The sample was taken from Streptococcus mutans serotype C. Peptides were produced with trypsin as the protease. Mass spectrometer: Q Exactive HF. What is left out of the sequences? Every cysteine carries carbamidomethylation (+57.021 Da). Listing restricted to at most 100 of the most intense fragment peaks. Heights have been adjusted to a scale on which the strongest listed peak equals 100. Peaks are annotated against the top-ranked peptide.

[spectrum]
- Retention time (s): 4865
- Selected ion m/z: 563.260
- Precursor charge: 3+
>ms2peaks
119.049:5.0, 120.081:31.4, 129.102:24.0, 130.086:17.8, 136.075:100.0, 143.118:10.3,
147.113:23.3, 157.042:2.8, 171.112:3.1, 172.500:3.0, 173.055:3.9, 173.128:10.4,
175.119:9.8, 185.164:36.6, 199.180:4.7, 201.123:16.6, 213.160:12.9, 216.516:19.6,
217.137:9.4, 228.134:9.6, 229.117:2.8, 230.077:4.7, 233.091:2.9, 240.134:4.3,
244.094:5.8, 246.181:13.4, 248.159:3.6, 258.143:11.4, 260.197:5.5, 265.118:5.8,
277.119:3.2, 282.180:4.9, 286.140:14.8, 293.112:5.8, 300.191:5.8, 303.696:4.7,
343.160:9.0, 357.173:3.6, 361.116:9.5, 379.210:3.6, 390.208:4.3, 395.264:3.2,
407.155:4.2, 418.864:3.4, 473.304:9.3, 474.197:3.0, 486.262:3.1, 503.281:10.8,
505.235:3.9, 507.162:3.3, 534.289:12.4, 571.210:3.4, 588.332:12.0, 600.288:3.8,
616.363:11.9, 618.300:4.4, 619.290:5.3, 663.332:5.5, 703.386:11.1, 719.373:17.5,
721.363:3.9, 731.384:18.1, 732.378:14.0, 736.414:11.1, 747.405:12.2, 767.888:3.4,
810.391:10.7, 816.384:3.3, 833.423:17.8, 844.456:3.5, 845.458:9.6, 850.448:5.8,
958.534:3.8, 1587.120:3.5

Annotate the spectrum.
147.113 y1 +K
246.181 y2 +V
473.304 y4 +NI
588.332 y5 +D
719.373 y6 +M
833.423 y7 +N
173.055 b2 +DG
286.140 b3 +L
129.102 y1-H2O
130.086 y1-NH3
816.384 y7-NH3
258.143 a3
343.160 int. DNI
361.116 int. NMD
407.155 int. YEN
474.197 int. MDNI
136.075 Y immonium

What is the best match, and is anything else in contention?
- DGLYENYNMDNIVK (0.99)
Probable co-eluting peptide: RNPYSLILLDEVEK/3 at m/z 563.64, with b5 618.300, y5 619.290, b6 731.384, y6 732.378, y7 845.458